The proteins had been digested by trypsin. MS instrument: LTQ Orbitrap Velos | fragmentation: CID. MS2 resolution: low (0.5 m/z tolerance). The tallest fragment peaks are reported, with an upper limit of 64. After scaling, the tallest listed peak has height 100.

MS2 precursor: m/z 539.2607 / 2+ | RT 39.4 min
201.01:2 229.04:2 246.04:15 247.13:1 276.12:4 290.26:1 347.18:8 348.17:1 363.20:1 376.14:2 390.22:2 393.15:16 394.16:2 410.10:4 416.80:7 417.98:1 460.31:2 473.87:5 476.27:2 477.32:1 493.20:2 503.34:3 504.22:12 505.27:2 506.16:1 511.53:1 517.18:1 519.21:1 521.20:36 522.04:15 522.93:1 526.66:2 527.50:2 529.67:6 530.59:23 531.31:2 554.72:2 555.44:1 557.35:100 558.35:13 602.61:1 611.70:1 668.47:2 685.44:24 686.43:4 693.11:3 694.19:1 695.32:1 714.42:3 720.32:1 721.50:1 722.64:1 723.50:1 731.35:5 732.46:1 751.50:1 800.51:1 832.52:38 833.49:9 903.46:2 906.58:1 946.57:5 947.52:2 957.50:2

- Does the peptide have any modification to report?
  None to report.

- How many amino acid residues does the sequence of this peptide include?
  Residue count: 9.

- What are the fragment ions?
  347.18	y(3) +GDR
460.31	y(4) +L
557.35	y(5) +P
685.44	y(6) +Q
832.52	y(7) +F
416.80	y(7)²⁺
946.57	y(8) +N
473.87	y(8)²⁺
246.04	b(2) +MN
393.15	b(3) +F
521.20	b(4) +Q
731.35	b(6) +PL
668.47	y(6)-NH3
229.04	b(2)-NH3
503.34	b(4)-H2O
504.22	b(4)-NH3
714.42	b(6)-NH3
493.20	a(4)
530.59	prec-H2O²⁺
394.16	b(3) M+1
505.27	b(4)-NH3 M+1
522.04	b(4) M+1
558.35	y(5) M+1
686.43	y(6) M+1
732.46	b(6) M+1
833.49	y(7) M+1
947.52	y(8) M+1

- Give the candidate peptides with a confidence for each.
  1) MNFQPLGDR	99%

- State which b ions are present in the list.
  b2, b3, b4 and b6.

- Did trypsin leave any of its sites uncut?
  Missed cleavages: none.

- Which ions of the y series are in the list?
  y3, y4, y5, y6, y7 and y8.